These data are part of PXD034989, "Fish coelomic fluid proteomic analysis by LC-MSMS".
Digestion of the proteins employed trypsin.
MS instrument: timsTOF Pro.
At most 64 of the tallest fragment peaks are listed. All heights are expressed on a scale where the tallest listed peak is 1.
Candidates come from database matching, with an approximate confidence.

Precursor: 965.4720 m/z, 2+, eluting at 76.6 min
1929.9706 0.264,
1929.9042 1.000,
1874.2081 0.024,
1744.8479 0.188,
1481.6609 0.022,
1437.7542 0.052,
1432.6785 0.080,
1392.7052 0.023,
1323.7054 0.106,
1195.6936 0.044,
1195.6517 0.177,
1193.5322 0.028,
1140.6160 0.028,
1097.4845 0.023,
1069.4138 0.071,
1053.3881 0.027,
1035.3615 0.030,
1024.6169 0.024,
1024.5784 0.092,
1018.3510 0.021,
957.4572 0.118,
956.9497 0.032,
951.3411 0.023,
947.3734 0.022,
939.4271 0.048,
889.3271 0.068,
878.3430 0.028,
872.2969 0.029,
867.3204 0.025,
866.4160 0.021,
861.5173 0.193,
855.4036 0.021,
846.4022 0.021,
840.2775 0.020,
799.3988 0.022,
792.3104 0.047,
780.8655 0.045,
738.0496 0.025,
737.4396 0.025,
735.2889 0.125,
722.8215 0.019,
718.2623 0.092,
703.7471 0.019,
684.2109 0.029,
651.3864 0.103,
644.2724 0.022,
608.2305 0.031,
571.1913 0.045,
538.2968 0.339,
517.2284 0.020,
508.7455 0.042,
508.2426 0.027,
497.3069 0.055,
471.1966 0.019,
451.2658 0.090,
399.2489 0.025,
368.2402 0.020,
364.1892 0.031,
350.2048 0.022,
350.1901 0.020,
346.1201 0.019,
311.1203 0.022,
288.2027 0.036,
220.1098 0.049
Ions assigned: {"288.2027": "y2", "364.1892": "internal ISY", "451.2658": "y3", "538.2968": "y4", "651.3864": "y5", "718.2623": "b6-NH3", "735.2889": "b6", "792.3104": "b7", "799.3988": "y13++", "861.5173": "y7", "889.3271": "b8-NH3", "956.9497": "precursor-NH3++", "1024.5784": "y8", "1069.4138": "b9", "1195.6517": "y10", "1323.7054": "y11", "1437.7542": "y12", "1744.8479": "y14"}
Peptide call: GQFC[Carbamidomethyl]NQGNYPLISYLR
Posterior probability: 99%
Alternatives: nothing close
Modifications: carbamidomethylation on C4
Molecular formula: C86H128N24O25S
Error: +4.7 ppm
Share of listed intensity explained: 42%
Bonds covered: 12 of 15
Measured neutral mass: 1928.929 Da